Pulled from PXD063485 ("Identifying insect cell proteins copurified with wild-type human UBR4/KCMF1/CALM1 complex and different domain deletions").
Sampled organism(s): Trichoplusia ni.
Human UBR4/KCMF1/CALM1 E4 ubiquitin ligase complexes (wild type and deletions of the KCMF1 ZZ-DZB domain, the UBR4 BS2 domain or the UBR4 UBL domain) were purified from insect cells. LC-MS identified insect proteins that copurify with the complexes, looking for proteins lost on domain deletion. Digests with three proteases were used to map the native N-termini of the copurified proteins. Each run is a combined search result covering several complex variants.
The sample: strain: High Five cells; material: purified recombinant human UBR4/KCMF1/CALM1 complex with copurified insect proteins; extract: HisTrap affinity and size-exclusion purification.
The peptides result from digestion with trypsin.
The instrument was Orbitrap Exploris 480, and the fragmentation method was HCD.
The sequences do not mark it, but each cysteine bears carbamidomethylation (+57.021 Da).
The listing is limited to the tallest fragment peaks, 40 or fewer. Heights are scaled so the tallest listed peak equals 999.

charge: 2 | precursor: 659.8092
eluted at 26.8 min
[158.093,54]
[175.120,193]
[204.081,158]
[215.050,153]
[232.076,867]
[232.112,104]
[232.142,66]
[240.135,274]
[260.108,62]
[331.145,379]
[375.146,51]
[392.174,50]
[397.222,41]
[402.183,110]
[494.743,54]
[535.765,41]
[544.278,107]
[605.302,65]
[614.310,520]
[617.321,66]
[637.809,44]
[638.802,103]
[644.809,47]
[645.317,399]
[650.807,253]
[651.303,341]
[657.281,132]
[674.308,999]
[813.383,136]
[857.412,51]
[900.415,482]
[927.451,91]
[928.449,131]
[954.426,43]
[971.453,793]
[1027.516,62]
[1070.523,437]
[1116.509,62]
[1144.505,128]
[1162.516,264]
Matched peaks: 158.093 -> y1-NH3; 175.120 -> y1; 204.081 -> a2; 232.076 -> b2; 232.112 -> internal-CV-CO; 232.142 -> y2; 260.108 -> internal-CV; 331.145 -> b3; 375.146 -> y3-NH3; 392.174 -> y3; 402.183 -> b4; 494.743 -> y9 2+; 535.765 -> y10-NH3 2+; 544.278 -> y10 2+; 617.321 -> a6; 645.317 -> b6; 650.807 -> precursor-H2O 2+; 651.303 -> precursor-NH3 2+; 657.281 -> y6-NH3; 674.308 -> y6; 813.383 -> y7-NH3; 900.415 -> y8-NH3; 927.451 -> b9; 971.453 -> y9-NH3; 1070.523 -> y10-NH3; 1116.509 -> a11; 1144.505 -> b11
Putative peptide: ACVASRPGQCGR
Certainty: confident
Not ruled out: none in contention
PTMs: only the fixed ones; Molecular formula: C50H87N21O17S2; Calculated monoisotopic mass: 1317.6030 Da; Precursor mass error: +0.6 ppm; Intensity explained: 79%; Backbone bonds with an ion: 7 of 11; Neutral mass: 1317.604 Da; Cleavage: one end was not made by the enzyme